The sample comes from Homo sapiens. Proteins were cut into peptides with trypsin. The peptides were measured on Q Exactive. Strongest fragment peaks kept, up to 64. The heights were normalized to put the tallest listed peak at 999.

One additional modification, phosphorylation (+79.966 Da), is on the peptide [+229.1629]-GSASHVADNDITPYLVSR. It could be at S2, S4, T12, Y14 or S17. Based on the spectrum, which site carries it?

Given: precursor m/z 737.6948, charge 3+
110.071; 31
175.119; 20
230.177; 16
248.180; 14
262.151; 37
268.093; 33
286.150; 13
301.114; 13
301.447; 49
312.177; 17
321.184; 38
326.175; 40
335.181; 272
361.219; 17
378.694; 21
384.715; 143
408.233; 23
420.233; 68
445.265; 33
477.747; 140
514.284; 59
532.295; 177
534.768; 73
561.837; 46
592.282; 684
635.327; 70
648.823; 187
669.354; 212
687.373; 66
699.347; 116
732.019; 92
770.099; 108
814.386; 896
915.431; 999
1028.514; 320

Evidence: b12 2+ at 699.347 and y6 at 814.386. Fits Y14. Does not fit T12. Localization to Y14 is in line with y2 at 262.151 and y3 at 361.219; localization to S17 is not. A modification at Y14 accounts for b10 2+ at 592.282, y6 at 814.386 and y7 at 915.431, whereas one at S4 does not. The residue carrying it is Y14: [+229.1629]-GSASHVADNDITPY[+79.9663]LVSR.

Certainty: 0.99
Assigned peaks: {"175.119": "y1 +R", "262.151": "y2 +S", "361.219": "y3 +V", "814.386": "y6 +PY[+79.9663]L", "915.431": "y7 +T", "1028.514": "y8 +I", "445.265": "b3 +[+229.1629]-GSA", "532.295": "b4 +S", "669.354": "b5 +H", "335.181": "b5 2+", "384.715": "b6 2+ +V", "420.233": "b7 2+ +A", "477.747": "b8 2+ +D", "534.768": "b9 2+ +N", "592.282": "b10 2+ +D", "648.823": "b11 2+ +I", "699.347": "b12 2+ +T", "514.284": "b4-H2O", "326.175": "b5-H2O 2+", "732.019": "precursor-NH3 3+", "301.114": "int. ADN", "110.071": "Imm-H"}